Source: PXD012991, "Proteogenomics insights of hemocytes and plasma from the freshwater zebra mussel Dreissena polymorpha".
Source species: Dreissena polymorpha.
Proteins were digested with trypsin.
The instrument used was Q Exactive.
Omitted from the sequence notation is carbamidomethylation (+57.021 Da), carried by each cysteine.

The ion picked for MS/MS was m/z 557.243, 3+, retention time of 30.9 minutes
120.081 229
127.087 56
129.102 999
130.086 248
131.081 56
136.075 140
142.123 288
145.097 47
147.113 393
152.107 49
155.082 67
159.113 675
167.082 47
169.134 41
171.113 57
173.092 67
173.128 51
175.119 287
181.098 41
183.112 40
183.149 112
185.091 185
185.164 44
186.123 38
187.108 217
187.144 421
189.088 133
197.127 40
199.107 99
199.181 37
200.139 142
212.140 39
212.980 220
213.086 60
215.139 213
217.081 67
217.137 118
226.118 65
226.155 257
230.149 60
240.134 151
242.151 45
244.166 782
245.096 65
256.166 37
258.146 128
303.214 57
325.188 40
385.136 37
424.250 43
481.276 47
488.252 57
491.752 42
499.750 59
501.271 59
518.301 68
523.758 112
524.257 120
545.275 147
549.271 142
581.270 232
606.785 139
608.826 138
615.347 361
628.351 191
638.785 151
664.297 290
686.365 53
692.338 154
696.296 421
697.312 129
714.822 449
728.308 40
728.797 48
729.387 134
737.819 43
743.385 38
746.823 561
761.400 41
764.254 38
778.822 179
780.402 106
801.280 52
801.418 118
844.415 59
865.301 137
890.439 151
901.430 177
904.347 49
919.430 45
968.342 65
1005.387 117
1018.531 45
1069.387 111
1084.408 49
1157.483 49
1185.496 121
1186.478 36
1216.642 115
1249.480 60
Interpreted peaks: y1 +K 147.11, y2 +P 244.17, y4 +PM(ox) 488.25, y5 +G 545.28, y6 +F 692.34, y13++ 778.82, b2 +IT 215.14, y1-H2O 129.10, y1-NH3 130.09, y2-H2O 226.16, y5-CH4SO 481.28, y13-CH4SO++ 746.82, b2-H2O 197.13, a2 187.14, imm F 120.08
Putative peptide: ITDDDRM(ox)DFGPM(ox)PK [almost certain, 99%]
Mods: oxidation on M7 and oxidation on M12; Intensity explained: 33%; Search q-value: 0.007; Neutral mass: 1668.707 Da; Residues the ladder does not order: D3-D8, P11-M12